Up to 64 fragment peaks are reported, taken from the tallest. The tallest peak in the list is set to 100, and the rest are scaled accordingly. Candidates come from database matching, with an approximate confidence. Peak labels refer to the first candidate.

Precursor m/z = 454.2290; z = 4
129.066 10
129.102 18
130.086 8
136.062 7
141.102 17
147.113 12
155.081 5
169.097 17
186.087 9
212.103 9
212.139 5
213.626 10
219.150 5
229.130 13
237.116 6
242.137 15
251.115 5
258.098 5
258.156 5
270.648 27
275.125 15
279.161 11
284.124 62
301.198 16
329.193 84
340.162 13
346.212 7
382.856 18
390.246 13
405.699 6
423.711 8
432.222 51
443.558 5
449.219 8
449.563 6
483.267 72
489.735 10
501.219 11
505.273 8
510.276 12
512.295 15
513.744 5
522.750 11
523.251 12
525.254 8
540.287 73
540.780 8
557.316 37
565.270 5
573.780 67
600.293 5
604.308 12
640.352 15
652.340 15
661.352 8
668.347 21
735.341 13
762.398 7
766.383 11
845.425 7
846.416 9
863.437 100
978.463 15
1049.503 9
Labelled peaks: y1 +K = 147.113, y3 +RS = 390.246, y4 +D = 505.273, y4^3 = 169.097, y5 +F = 652.340, y6 +N = 766.383, y7 +P = 863.437, y7^2 = 432.222, y8 +D = 978.463, y8^2 = 489.735, y9 +A = 1049.503, y9^2 = 525.254, y10^2 +P = 573.780, y10^3 = 382.856, b2 +RT = 258.156, b3 +A = 329.193, b4^2 +P = 213.626, b5 +G = 483.267, b5^2 = 242.137, b6 +G = 540.287, b6^2 = 270.648, b7 +Q = 668.347, y1-H2O = 129.102, y1-NH3 = 130.086, y7-H2O = 845.425, y7-NH3 = 846.416, y7-NH3^2 = 423.711, y10-NH3^2 = 565.270, a3 = 301.198, a6 = 512.295, a7 = 640.352, int PG = 155.081, int GQ = 186.087, int PN = 212.103, int PAD = 284.124, int PGGQ = 340.162
Proposed sequence: RTAPGGQPADPNFDRSK (confident)
Modifications: none
Share of listed intensity explained: 76%
Cleavages seen: 14 of 16
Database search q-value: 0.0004
Protein: Methyltransferase (CCNA_02340, A0A0H3CA74)
Location: 246-262
Protein's organism: Caulobacter vibrioides
Observed mass: 1812.887 Da

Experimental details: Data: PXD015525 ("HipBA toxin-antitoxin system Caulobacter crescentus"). Sample source (organism): Caulobacter vibrioides NA1000. The study examines three hipBA toxin-antitoxin modules in Caulobacter crescentus and their role in antibiotic persistence and phosphorylation of aminoacyl-tRNA synthetases. These runs are an initial phosphoproteome of unstressed wild-type NA1000 in exponential growth, analysed as strong cation exchange fractions enriched for phosphopeptides. Protein digestion was performed with trypsin. Mass spectrometer: Q Exactive. Fragmentation method: HCD.